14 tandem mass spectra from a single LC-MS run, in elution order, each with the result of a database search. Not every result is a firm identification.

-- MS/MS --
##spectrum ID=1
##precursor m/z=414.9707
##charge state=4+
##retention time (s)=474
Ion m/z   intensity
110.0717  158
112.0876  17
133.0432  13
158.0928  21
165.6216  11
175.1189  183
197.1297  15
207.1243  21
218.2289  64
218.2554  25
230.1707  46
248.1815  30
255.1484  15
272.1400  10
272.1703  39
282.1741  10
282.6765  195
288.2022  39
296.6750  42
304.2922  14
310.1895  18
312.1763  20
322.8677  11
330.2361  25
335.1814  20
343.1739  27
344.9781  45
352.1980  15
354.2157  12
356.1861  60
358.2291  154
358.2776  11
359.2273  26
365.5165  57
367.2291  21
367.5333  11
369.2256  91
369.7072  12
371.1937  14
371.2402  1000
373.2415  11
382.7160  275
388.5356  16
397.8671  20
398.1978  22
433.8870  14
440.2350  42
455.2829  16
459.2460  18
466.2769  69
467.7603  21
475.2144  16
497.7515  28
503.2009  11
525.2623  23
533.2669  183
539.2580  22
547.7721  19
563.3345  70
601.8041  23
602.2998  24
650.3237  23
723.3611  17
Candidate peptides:
1) (tmt)-QPHADRC(cam)PPPPR (0.99)
Monoisotopic mass: 1655.8517 Da; Species: Rattus norvegicus
Fragment ions: 110.0717 -> imm(H) | 112.0876 -> imm(R-17) | 133.0432 -> imm(C(cam)) | 158.0928 -> y1-17 | 175.1189 -> y1 | 230.1707 -> intact tag | 255.1484 -> y2-17 | 272.1703 -> y2 | 282.1741 -> y5^2 | 296.6750 -> b3^2 | 312.1763 -> b6^3 | 330.2361 -> a1 | 343.1739 -> internal ADR | 352.1980 -> y3-17 | 358.2291 -> b1 | 365.5165 -> b7^3 | 369.2256 -> y3 | 397.8671 -> b8^3 | 398.1978 -> b8^3 13C | 433.8870 -> y11^3 | 440.2350 -> y7^2 | 455.2829 -> b2 | 459.2460 -> b6-17^2 | 466.2769 -> y4 | 467.7603 -> b6^2 | 497.7515 -> y8^2 | 503.2009 -> internal ADRC(cam) | 533.2669 -> y9^2 | 539.2580 -> b7-17^2 | 547.7721 -> b7^2 | 563.3345 -> y5 | 601.8041 -> y10^2 | 650.3237 -> y11^2 | 723.3611 -> y6

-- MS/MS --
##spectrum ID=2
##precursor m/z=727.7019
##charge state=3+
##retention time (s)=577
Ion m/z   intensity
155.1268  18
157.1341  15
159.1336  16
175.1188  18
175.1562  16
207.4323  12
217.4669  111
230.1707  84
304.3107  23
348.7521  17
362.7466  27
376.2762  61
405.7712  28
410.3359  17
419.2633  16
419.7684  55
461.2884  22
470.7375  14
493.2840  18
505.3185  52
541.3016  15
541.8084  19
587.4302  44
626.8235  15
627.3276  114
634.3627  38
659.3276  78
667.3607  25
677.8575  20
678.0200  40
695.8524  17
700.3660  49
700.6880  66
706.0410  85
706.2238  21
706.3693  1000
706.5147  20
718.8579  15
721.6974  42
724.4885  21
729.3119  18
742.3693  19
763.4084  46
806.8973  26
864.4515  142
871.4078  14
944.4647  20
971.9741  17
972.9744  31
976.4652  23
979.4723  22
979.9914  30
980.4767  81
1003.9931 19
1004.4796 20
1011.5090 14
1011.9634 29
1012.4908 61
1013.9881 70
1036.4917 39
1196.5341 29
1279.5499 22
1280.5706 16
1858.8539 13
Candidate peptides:
1) (tmt)-K(tmt)HNM(ox)C(cam)GDTEEEK(tmt) (0.99)
Monoisotopic mass: 2180.0810 Da; Species: Rattus norvegicus
Fragment ions: 230.1707 -> intact tag | 362.7466 -> b2^2 | 376.2762 -> y1 | 419.7684 -> b3^2 | 493.2840 -> b4^2 | 505.3185 -> y2 | 587.4302 -> b1 | 634.3627 -> y3 | 659.3276 -> b7^2 | 706.3693 -> parent-64^3 | 721.6974 -> parent-18^3 | 724.4885 -> b2 | 729.3119 -> y10^2 | 763.4084 -> y4 | 864.4515 -> y5 | 979.4723 -> y6 | 1036.4917 -> y7 | 1196.5341 -> y8

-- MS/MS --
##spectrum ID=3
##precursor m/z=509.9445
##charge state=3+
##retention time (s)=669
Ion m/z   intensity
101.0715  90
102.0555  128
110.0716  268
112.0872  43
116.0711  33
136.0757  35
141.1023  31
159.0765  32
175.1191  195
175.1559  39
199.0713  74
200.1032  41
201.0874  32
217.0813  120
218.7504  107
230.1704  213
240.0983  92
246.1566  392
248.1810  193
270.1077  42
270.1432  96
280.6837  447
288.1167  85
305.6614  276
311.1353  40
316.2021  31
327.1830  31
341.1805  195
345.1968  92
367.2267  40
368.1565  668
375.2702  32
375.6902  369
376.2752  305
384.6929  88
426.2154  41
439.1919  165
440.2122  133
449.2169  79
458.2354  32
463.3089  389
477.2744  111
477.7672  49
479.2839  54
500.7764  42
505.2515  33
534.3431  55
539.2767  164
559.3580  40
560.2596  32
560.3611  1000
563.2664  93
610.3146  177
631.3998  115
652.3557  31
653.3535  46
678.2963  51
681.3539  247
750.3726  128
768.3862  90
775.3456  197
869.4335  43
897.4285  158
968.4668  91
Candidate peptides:
1) (tmt)-HGDAASEAPSK(tmt) (0.99)
Monoisotopic mass: 1526.8095 Da; Species: Rattus norvegicus
Fragment ions: 102.0555 -> imm(E) | 110.0716 -> imm(H) | 159.0765 -> internal AS | 199.0713 -> internal SE-18 | 201.0874 -> internal EA | 217.0813 -> internal SE | 230.1704 -> intact tag | 270.1077 -> internal ASE-18 | 270.1432 -> b3^2 | 280.6837 -> y3^2 | 288.1167 -> internal ASE | 305.6614 -> b4^2 | 316.2021 -> y4^2 | 341.1805 -> b5^2 | 367.2267 -> b1 | 375.6902 -> b6-18^2 | 376.2752 -> y1 | 384.6929 -> b6^2 | 440.2122 -> b7-18^2 | 449.2169 -> b7^2 | 463.3089 -> y2 | 539.2767 -> b3 | 560.3611 -> y3 | 610.3146 -> b4 | 631.3998 -> y4 | 653.3535 -> a5 | 681.3539 -> b5 | 750.3726 -> b6-18 | 768.3862 -> b6 | 869.4335 -> a7 | 897.4285 -> b7 | 968.4668 -> b8

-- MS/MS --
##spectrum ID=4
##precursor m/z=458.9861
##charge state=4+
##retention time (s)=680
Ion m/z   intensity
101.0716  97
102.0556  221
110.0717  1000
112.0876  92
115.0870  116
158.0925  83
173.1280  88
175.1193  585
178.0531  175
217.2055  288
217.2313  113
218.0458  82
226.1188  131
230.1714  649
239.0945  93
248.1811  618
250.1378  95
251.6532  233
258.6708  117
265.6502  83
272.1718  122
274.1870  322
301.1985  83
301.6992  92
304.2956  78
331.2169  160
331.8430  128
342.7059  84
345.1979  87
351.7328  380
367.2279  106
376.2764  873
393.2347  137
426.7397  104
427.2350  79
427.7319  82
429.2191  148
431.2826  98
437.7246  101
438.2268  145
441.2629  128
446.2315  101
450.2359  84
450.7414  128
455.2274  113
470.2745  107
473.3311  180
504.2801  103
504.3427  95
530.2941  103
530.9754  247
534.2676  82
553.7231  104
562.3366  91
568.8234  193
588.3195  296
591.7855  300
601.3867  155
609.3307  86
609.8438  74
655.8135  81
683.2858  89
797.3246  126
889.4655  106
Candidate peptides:
1) (tmt)-GTAEPHSASDAGM(ox)K(tmt) (0.90)
Monoisotopic mass: 1831.9140 Da
Fragment ions: 102.0556 -> imm(E) | 110.0717 -> imm(H) | 230.1714 -> intact tag | 376.2764 -> y1 | 431.2826 -> a3 | 441.2629 -> b3-18 | 446.2315 -> b7-18^2 | 534.2676 -> b9^2 | 588.3195 -> b4 | 591.7855 -> b10^2 | 655.8135 -> b12^2

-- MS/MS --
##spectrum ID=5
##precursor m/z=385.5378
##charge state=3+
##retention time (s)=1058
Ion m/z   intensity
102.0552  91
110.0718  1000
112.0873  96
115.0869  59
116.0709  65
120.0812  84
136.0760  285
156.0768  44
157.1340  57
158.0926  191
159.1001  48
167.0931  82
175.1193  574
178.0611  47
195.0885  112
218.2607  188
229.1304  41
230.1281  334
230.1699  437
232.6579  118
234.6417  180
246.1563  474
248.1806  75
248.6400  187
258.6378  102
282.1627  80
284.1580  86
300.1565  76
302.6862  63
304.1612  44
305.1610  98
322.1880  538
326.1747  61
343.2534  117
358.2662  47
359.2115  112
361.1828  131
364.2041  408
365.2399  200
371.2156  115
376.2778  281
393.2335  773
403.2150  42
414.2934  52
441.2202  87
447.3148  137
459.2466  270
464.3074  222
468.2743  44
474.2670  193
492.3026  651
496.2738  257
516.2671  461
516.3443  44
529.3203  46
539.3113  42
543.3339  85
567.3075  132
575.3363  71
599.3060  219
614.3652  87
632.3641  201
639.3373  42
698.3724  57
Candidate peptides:
1) (tmt)-YVM(ox)GHFR (0.99)
Monoisotopic mass: 1153.5905 Da; Species: Rattus norvegicus
Fragment ions: 110.0718 -> imm(H) | 112.0873 -> imm(R-17) | 120.0812 -> imm(F) | 136.0760 -> imm(Y) | 158.0926 -> y1-17 | 167.0931 -> internal GH-28 | 175.1193 -> y1 | 195.0885 -> internal GH | 230.1281 -> y3^2 | 230.1699 -> intact tag | 258.6378 -> y4^2 | 305.1610 -> y2-17 | 322.1880 -> y2 | 364.2041 -> parent-64^3 | 365.2399 -> a1 | 393.2335 -> b1 | 459.2466 -> y3 | 464.3074 -> a2 | 492.3026 -> b2 | 516.2671 -> y4 | 575.3363 -> b3-64 | 599.3060 -> y5-64 | 632.3641 -> b4-64 | 639.3373 -> b3 | 698.3724 -> y6-64

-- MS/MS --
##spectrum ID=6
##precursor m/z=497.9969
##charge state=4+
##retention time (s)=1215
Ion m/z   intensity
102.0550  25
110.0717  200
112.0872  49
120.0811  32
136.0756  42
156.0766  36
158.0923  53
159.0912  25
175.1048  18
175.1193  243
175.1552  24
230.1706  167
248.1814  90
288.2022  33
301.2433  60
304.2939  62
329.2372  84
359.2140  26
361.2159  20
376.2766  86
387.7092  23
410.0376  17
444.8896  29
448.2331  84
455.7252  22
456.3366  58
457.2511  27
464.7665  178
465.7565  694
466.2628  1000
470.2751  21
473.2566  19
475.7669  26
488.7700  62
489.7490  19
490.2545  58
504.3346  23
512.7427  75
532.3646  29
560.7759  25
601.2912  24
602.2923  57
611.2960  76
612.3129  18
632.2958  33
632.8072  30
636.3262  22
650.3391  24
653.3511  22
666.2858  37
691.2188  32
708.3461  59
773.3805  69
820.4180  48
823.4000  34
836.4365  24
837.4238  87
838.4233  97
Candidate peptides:
1) (tmt)-ENYHHNIGSPYC(cam)LR (0.99)
Monoisotopic mass: 1987.9526 Da; Species: Rattus norvegicus
Fragment ions: 102.0550 -> imm(E) | 110.0717 -> imm(H) | 112.0872 -> imm(R-17) | 136.0756 -> imm(Y) | 158.0923 -> y1-17 | 175.1193 -> y1 | 230.1706 -> intact tag | 288.2022 -> y2 | 359.2140 -> b1 | 448.2331 -> y3 | 455.7252 -> b5^2 | 473.2566 -> b2 | 512.7427 -> b6^2 | 560.7759 -> b7-17^2 | 611.2960 -> y4 | 632.2958 -> b9-18^2 | 632.8072 -> b9-17^2 | 636.3262 -> b3 | 708.3461 -> y5 | 773.3805 -> b4

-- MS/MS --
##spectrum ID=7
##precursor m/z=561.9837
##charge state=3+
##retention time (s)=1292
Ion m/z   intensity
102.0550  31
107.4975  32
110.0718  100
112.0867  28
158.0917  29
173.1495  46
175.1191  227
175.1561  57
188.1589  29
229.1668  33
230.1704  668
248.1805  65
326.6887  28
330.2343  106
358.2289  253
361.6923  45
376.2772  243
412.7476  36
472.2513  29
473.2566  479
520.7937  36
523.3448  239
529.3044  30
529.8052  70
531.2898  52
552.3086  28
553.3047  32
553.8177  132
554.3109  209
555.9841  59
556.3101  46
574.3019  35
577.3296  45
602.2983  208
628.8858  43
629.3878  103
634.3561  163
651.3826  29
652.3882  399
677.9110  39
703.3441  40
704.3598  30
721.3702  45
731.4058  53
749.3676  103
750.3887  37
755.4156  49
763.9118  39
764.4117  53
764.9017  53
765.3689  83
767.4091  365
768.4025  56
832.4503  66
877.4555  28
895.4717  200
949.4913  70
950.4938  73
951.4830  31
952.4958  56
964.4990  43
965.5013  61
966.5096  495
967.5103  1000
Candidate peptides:
1) (tmt)-RHESLTSLNLER (0.90)
Monoisotopic mass: 1682.9267 Da; Species: Rattus norvegicus
Fragment ions: 102.0550 -> imm(E) | 110.0718 -> imm(H) | 112.0867 -> imm(R-17) | 158.0917 -> y1-17 | 175.1191 -> y1 | 230.1704 -> intact tag | 326.6887 -> b3^2 | 361.6923 -> b4-17^2 | 520.7937 -> b7^2 | 531.2898 -> y4 | 555.9841 -> parent-18^3 | 556.3101 -> parent-17^3 | 577.3296 -> b8^2 | 634.3561 -> b9^2 | 731.4058 -> y6 | 755.4156 -> b11^2 | 832.4503 -> y7

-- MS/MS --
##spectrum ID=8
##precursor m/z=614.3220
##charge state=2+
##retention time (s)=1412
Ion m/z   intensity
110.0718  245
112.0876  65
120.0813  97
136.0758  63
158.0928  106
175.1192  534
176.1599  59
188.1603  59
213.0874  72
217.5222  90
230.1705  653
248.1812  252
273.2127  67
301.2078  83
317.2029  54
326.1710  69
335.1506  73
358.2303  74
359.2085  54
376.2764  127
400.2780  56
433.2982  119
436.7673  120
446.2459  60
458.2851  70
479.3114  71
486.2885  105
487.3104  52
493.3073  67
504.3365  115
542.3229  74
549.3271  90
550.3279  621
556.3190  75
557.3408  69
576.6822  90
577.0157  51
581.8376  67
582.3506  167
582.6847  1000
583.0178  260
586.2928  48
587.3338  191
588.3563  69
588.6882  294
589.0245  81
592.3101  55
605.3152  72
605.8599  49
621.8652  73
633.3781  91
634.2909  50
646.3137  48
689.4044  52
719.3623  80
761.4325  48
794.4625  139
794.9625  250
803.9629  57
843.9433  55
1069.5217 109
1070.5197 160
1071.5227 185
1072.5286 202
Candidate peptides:
1) (tmt)-AVSTTFGC(cam)R (0.90)
Monoisotopic mass: 1226.6280 Da
Fragment ions: 112.0876 -> imm(R-17) | 120.0813 -> imm(F) | 158.0928 -> y1-17 | 175.1192 -> y1 | 230.1705 -> intact tag | 273.2127 -> a1 | 301.2078 -> b1 | 335.1506 -> y2 | 400.2780 -> b2 | 487.3104 -> b3 | 588.3563 -> b4 | 605.3152 -> parent-18^2 | 689.4044 -> b5

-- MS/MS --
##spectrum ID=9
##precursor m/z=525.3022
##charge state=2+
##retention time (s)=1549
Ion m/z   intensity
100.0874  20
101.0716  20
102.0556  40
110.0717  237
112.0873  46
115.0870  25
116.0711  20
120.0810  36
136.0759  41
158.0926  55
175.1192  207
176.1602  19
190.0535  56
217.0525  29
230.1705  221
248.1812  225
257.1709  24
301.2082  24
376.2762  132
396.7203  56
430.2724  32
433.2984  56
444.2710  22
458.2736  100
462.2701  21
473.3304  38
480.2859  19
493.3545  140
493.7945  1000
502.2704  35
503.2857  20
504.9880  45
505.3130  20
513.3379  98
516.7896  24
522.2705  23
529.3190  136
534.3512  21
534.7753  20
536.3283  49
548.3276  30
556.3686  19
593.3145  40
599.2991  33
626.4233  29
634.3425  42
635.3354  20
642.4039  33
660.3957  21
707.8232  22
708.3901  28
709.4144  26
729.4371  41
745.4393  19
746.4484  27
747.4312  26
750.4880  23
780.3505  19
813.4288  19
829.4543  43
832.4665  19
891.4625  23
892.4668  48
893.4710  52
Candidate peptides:
1) (tmt)-VSSMLQR (0.65)
2) (tmt)-GLM(ox)ISQR (0.05)
The fragments do not clearly separate these candidates.
Fragment ions for the leading candidate: 101.0716 -> imm(Q) | 112.0873 -> imm(R-17) | 158.0926 -> y1-17 | 175.1192 -> y1 | 230.1705 -> intact tag | 516.7896 -> parent-17^2 | 634.3425 -> b4 | 747.4312 -> b5

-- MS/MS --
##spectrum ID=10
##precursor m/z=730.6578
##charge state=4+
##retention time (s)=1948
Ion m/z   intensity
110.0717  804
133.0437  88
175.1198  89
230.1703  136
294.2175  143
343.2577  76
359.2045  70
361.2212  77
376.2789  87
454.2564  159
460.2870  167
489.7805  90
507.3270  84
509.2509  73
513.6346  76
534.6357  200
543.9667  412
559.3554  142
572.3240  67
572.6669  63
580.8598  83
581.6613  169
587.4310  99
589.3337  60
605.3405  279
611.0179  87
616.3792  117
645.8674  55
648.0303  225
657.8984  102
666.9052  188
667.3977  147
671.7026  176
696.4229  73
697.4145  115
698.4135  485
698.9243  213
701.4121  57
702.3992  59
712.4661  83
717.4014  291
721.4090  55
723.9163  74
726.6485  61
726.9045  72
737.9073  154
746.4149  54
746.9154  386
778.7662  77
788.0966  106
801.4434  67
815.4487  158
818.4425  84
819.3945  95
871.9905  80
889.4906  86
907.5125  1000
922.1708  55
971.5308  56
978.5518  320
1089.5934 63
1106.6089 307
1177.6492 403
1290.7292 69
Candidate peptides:
1) (tmt)-K(tmt)PVTEFATC(cam)HLAQAPNHVVVSR (0.99)
Monoisotopic mass: 2918.5955 Da
Fragment ions: 110.0717 -> imm(H) | 133.0437 -> imm(C(cam)) | 175.1198 -> y1 | 230.1703 -> intact tag | 294.2175 -> b1^2 | 361.2212 -> y3 | 454.2564 -> y8^2 | 460.2870 -> y4 | 489.7805 -> y9^2 | 507.3270 -> b5^2 | 543.9667 -> b10^3 | 559.3554 -> y5 | 580.8598 -> b6^2 | 581.6613 -> b11^3 | 587.4310 -> b1 | 589.3337 -> y11^2 | 605.3405 -> b12^3 | 616.3792 -> b7^2 | 645.8674 -> y12^2 | 648.0303 -> b13^3 | 657.8984 -> b8-18^2 | 666.9052 -> b8^2 | 671.7026 -> b14^3 | 696.4229 -> y6 | 737.9073 -> b9-18^2 | 746.9154 -> b9^2 | 815.4487 -> b10^2 | 871.9905 -> b11^2 | 907.5125 -> y8 | 971.5308 -> b13^2 | 978.5518 -> y9 | 1089.5934 -> y10-17 | 1106.6089 -> y10 | 1177.6492 -> y11 | 1290.7292 -> y12

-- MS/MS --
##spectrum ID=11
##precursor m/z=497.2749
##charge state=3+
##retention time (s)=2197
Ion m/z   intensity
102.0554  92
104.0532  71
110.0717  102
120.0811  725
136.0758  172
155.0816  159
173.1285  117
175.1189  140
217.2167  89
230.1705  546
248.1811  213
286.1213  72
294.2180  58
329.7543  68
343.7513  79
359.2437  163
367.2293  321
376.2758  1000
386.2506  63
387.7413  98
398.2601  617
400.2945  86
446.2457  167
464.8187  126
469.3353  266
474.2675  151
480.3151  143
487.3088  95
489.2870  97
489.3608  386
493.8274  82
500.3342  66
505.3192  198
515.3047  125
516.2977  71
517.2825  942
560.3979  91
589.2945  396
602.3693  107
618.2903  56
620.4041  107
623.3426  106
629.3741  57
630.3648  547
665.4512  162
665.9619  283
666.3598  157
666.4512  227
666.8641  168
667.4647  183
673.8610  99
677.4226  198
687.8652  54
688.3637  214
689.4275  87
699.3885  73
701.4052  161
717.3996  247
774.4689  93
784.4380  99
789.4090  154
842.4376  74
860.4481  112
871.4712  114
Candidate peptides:
1) (tmt)-SEAIATVDDAIR (0.99)
Monoisotopic mass: 1488.7987 Da
Fragment ions: 102.0554 -> imm(E) | 175.1189 -> y1 | 230.1705 -> intact tag | 359.2437 -> y3 | 446.2457 -> b2 | 474.2675 -> y4 | 489.2870 -> a3 | 517.2825 -> b3 | 589.2945 -> y5 | 602.3693 -> a4 | 630.3648 -> b4 | 688.3637 -> y6 | 701.4052 -> b5 | 784.4380 -> b6-18 | 789.4090 -> y7 | 842.4376 -> y8-18 | 860.4481 -> y8

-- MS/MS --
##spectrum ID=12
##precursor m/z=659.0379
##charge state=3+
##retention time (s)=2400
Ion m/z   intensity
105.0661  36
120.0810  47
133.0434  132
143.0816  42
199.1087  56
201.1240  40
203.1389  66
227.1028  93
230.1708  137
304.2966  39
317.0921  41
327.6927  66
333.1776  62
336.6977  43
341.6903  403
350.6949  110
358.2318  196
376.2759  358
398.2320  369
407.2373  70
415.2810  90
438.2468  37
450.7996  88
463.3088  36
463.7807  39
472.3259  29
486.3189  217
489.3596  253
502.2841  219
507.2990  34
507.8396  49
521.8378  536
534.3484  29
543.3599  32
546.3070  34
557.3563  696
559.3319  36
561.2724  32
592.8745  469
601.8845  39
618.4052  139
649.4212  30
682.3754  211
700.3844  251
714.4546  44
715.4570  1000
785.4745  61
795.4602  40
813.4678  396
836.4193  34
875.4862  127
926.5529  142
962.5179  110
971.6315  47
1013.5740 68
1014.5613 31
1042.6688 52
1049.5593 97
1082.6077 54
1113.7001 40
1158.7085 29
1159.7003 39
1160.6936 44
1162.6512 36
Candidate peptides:
1) (tmt)-ASNPTLLSSC(cam)PEIK(tmt) (0.99)
Monoisotopic mass: 1974.0862 Da; Species: Rattus norvegicus
Fragment ions: 133.0434 -> imm(C(cam)) | 199.1087 -> internal PT | 201.1240 -> internal LS | 227.1028 -> internal PE | 230.1708 -> intact tag | 358.2318 -> y4^2 | 376.2759 -> y1 | 438.2468 -> y5^2 | 489.3596 -> y2 | 502.2841 -> b3 | 618.4052 -> y3 | 682.3754 -> b5-18 | 700.3844 -> b5 | 715.4570 -> y4 | 785.4745 -> a6 | 795.4602 -> b6-18 | 813.4678 -> b6 | 875.4862 -> y5 | 926.5529 -> b7 | 962.5179 -> y6 | 1049.5593 -> y7 | 1082.6077 -> b9-18

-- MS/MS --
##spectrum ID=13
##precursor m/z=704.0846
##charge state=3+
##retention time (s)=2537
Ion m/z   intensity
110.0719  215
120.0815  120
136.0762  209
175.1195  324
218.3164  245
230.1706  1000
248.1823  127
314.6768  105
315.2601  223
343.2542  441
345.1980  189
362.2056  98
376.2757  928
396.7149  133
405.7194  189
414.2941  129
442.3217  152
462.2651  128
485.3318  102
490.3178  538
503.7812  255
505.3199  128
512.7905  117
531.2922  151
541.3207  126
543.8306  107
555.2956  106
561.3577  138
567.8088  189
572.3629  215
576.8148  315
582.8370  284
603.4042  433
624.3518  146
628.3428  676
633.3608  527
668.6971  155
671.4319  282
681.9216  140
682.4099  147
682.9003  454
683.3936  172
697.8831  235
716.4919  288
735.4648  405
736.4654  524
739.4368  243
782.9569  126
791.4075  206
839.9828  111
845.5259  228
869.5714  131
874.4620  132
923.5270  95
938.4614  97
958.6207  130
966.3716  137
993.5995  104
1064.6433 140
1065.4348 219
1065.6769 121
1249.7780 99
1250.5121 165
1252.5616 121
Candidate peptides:
1) (tmt)-QVHESLTQLELINK(tmt) (0.99)
Monoisotopic mass: 2109.2199 Da
Fragment ions: 110.0719 -> imm(H) | 230.1706 -> intact tag | 362.2056 -> b4^2 | 376.2757 -> y1 | 396.7149 -> b5-18^2 | 405.7194 -> b5^2 | 462.2651 -> b6^2 | 490.3178 -> y2 | 503.7812 -> b7-18^2 | 512.7905 -> b7^2 | 543.8306 -> y7^2 | 567.8088 -> b8-18^2 | 576.8148 -> b8^2 | 603.4042 -> y3 | 624.3518 -> b9-18^2 | 633.3608 -> b9^2 | 697.8831 -> b10^2 | 716.4919 -> y4 | 845.5259 -> y5 | 923.5270 -> b6 | 958.6207 -> y6
Apparently also in the isolation window: (tmt)-LAASVPYVK(tmt) (2+), giving 414.2941 -> b2 | 485.3318 -> b3 | 572.3629 -> b4 | 671.4319 -> b5 | 735.4648 -> y4

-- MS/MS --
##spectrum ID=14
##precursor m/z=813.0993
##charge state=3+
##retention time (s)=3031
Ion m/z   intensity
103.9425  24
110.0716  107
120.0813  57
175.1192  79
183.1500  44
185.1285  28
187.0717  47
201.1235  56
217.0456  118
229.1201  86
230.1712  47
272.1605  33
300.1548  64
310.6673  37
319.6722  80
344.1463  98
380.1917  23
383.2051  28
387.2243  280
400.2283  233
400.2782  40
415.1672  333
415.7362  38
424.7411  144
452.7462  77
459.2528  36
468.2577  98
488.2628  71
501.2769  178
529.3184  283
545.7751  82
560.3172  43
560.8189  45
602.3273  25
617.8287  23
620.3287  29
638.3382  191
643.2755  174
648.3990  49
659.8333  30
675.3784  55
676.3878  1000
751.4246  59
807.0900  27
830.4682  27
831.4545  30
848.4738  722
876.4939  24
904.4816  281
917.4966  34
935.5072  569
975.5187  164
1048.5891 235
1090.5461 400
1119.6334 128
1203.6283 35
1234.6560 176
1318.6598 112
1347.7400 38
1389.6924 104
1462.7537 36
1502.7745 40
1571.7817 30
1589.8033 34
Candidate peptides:
1) (tmt)-GIEFPMADLDALSPIHTPQR (0.99)
Monoisotopic mass: 2436.2674 Da; Species: Rattus norvegicus
Fragment ions: 110.0716 -> imm(H) | 120.0813 -> imm(F) | 175.1192 -> y1 | 185.1285 -> internal AL | 187.0717 -> internal AD | 201.1235 -> internal LS | 229.1201 -> internal DL | 230.1712 -> intact tag | 272.1605 -> internal ALS | 300.1548 -> internal ADL | 310.6673 -> y5-18^2 | 319.6722 -> y5^2 | 344.1463 -> internal DLD | 383.2051 -> y3-17 | 400.2283 -> y3 | 400.2782 -> b2 | 415.1672 -> internal PMAD | 415.7362 -> y7-18^2 | 424.7411 -> y7^2 | 459.2528 -> y8-18^2 | 468.2577 -> y8^2 | 501.2769 -> y4 | 529.3184 -> b3 | 560.3172 -> y10^2 | 560.8189 -> y10^2 13C | 617.8287 -> y11^2 | 620.3287 -> y5-18 | 638.3382 -> y5 | 643.2755 -> internal PMADLD | 676.3878 -> b4 | 751.4246 -> y6 | 807.0900 -> parent-18^3 | 830.4682 -> y7-18 | 831.4545 -> y7-17 | 848.4738 -> y7 | 904.4816 -> b6 | 917.4966 -> y8-18 | 935.5072 -> y8 | 975.5187 -> b7 | 1048.5891 -> y9 | 1090.5461 -> b8 | 1119.6334 -> y10 | 1203.6283 -> b9 | 1234.6560 -> y11 | 1318.6598 -> b10 | 1347.7400 -> y12 | 1389.6924 -> b11 | 1502.7745 -> b12 | 1589.8033 -> b13

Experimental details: The biological source of the sample is Rattus norvegicus. Experimental condition: material: adenohypophysis; multiplexed conditions: negative control and GnRH (gonadorelin) treated. The enzyme used for digestion was trypsin. Mass spectrometer: Q Exactive HF. Fragmentation method: HCD.